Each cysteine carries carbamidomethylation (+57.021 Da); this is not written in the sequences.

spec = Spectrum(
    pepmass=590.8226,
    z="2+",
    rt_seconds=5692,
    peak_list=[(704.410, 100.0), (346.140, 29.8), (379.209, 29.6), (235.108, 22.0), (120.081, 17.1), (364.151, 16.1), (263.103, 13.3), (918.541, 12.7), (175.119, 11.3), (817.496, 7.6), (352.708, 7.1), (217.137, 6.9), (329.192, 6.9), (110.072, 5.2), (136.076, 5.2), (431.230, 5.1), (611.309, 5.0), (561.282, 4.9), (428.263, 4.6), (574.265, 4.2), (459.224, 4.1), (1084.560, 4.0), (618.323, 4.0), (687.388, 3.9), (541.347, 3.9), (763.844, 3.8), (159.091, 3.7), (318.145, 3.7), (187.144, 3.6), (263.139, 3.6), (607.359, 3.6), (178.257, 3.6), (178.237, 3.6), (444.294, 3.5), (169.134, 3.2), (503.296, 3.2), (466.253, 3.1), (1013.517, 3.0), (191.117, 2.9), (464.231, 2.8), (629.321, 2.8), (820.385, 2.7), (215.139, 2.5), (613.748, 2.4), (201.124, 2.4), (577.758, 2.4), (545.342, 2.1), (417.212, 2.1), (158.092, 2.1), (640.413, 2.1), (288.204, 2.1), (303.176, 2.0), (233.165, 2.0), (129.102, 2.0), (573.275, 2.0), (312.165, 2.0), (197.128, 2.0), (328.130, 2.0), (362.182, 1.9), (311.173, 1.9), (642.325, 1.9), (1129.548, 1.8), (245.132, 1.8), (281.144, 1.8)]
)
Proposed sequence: DFTIPYGVLR (99%)
Intensity explained: 64%; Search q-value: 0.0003; Precursor neutral mass: 1179.631 Da; Stretches of unproven order: D1-F2, G7-V8
Fragment annotation: y6 704.410, b3-H2O 346.140, a2 235.108, F immonium 120.081, b3 364.151, b2 263.103, y8 918.541, y1 175.119, y7 817.496, y6++ 352.708, Y immonium 136.076, IPYG internal 431.230, b4-H2O 459.224, y6-NH3 687.388, PYG internal 318.145, TI-CO internal 187.144, y5 607.359, y4 444.294, TI internal 215.139, PYGV internal 417.212, y1-NH3 158.092, y2 288.204, TI-H2O internal 197.128

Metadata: The sample was obtained from Moorella thermoacetica ATCC 39073. Cleaved with trypsin. Note that the data were acquired on Orbitrap Fusion Lumos with HCD fragmentation.